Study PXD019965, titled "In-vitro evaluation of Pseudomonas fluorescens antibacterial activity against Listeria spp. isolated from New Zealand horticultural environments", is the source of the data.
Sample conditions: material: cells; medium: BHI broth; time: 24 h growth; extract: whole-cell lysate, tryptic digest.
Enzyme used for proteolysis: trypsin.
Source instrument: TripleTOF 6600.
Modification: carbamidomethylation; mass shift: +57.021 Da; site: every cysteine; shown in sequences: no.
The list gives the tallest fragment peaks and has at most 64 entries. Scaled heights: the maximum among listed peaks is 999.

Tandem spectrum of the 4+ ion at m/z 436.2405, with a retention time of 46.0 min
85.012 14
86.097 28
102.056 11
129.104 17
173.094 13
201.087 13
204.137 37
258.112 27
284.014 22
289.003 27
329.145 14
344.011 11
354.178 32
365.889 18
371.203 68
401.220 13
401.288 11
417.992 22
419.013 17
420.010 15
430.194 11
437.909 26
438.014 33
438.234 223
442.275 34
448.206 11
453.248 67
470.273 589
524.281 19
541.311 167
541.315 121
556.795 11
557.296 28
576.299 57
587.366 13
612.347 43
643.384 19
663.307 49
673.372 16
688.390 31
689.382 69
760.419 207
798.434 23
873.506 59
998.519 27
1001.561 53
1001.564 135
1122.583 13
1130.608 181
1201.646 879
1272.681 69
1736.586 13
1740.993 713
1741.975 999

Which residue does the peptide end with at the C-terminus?
K, that is, lysine.

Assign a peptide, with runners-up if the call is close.
KAGNVAAEGAIALKEDGK
P(correct): 95%

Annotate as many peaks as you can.
86.097 (immonium L/I) | 102.056 (immonium E) | 129.104 (y(1)-H2O) | 173.094 (AE-CO internal) | 201.087 (AE internal) | 204.137 (y(2)) | 329.145 (AAEG internal) | 354.178 (b(4)-NH3) | 371.203 (b(4)) | 401.220 (y(12)+++) | 430.194 (y(4)-H2O) | 442.275 (a(5)) | 448.206 (y(4)) | 453.248 (b(5)-NH3) | 470.273 (b(5)) | 524.281 (b(6)-NH3) | 541.311 (b(6)) | 557.296 (y(11)-NH3++) | 576.299 (y(5)) | 612.347 (b(7)) | 689.382 (y(6)) | 760.419 (y(7)) | 873.506 (y(8)) | 1001.561 (y(10)) | 1130.608 (y(11)) | 1201.646 (y(12)) | 1272.681 (y(13))

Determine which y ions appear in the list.
y2, y4, y5, y6, y7, y8, y10, y11, y12 and y13.

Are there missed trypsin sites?
Missed after K1 and K14; count 2.